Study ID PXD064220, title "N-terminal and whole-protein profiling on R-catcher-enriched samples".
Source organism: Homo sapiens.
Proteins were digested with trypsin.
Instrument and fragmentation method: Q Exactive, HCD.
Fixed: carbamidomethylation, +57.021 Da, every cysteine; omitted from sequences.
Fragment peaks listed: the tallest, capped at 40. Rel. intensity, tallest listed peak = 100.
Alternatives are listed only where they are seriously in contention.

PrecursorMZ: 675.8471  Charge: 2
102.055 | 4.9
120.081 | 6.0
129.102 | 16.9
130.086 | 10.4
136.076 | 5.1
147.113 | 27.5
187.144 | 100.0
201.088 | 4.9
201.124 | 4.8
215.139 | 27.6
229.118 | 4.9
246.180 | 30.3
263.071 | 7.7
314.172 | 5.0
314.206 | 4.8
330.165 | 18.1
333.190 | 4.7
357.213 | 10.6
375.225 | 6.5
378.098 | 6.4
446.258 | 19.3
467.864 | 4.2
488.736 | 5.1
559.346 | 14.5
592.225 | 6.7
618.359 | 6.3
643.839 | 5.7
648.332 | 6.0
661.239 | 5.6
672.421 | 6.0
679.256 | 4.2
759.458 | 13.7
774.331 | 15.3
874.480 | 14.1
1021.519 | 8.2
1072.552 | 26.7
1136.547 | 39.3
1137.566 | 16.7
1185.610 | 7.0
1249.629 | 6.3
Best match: no reliable match
Measured neutral mass: 1349.680 Da